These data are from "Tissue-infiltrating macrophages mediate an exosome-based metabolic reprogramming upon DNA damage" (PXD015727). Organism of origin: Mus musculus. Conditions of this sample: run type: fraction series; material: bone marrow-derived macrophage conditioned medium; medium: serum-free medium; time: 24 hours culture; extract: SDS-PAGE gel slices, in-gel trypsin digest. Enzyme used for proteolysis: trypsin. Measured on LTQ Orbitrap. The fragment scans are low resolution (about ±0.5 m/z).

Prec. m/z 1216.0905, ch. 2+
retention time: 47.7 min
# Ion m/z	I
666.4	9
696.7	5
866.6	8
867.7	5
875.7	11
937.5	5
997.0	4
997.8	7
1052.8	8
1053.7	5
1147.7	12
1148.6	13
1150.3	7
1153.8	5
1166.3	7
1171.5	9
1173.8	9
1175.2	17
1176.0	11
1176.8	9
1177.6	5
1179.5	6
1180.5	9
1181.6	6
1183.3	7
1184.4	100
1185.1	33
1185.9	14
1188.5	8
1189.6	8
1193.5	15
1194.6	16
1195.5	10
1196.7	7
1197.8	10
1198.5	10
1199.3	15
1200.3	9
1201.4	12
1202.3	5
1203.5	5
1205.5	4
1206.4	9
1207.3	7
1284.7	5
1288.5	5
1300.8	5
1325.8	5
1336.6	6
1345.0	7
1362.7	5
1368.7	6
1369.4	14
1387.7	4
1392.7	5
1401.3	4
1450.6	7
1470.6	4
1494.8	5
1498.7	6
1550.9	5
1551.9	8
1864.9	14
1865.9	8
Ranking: {"M(ox)YQKGQETSTNPIASIFAWSR": "very likely, 90%"}
Modifications: oxidation on M1; Chemical formula: C107H163N29O34S; Matched intensity: 14%; Bond coverage: 8 of 20; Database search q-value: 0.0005; Observed mass: 2430.166 Da; Order not shown by the fragments: M1-Q3, G5-E7, T8-S9, T10-N11, P12-I13, S15-I16, F17-R21
Peak identities: 666.4 [y5], 866.6 [y7], 937.5 [y8], 1147.7 [y10], 1362.7 [y12], 1550.9 [y14], 1864.9 [y17], 997.0 [y18++], 1284.7 [b11], 1494.8 [b13], 867.7 [y7 M+1], 1865.9 [y17 M+1]